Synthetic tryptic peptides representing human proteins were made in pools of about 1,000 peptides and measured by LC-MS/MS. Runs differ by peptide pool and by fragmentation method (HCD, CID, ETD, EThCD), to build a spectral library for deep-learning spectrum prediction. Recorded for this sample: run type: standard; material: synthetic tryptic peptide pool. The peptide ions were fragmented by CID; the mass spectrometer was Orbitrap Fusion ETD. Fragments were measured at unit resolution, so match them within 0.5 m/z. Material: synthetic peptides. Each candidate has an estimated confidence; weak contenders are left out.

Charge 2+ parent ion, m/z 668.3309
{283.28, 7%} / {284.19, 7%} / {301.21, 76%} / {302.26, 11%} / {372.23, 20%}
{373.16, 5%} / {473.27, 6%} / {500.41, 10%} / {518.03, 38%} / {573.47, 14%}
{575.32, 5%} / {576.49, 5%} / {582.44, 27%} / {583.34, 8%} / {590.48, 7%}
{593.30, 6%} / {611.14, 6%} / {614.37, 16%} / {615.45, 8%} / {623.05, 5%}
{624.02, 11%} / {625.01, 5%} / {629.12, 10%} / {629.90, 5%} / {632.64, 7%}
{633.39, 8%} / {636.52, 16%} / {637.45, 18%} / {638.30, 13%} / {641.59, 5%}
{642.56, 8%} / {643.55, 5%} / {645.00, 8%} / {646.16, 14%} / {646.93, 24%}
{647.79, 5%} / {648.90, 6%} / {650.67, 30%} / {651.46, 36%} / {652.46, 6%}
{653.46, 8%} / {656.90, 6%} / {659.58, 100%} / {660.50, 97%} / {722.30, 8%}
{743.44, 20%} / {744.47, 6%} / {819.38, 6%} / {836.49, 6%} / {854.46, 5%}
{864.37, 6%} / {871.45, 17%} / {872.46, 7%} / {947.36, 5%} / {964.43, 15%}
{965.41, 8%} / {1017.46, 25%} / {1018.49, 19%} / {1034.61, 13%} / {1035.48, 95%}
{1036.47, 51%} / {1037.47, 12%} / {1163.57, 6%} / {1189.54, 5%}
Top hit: ATEYQENKAPGK
Assignment confidence: 99%
Competing matches: -
Modified residues: none
Molecular formula: C57H90N16O21
Bond coverage: 9 of 11
Observed mass: 1334.647 Da
Specificity: one end was not made by the enzyme
Order taken from the database: A1-T2, P10-G11
Peak assignments:
- y3, 301.21
- y4, 372.23
- y5, 500.41
- y6, 614.37
- y7, 743.44
- y8, 871.45
- y9, 1034.61
- y9²⁺, 518.03
- y10, 1163.57
- y10²⁺, 582.44
- b5, 593.30
- b6, 722.30
- b7, 836.49
- b8, 964.43
- b9, 1035.48
- b11, 1189.54
- y3-H2O, 283.28
- y8-NH3, 854.46
- y10-H2O²⁺, 573.47
- y11-H2O²⁺, 624.02
- b5-H2O, 575.32
- b7-NH3, 819.38
- b8-NH3, 947.36
- b9-H2O or y9-NH3, 1017.46
- p-H2O²⁺, 659.58
- y4 M+1, 373.16
- y6 M+1, 615.45
- y7 M+1, 744.47
- y8 M+1, 872.46
- b8 M+1, 965.41
- b9 M+1, 1036.47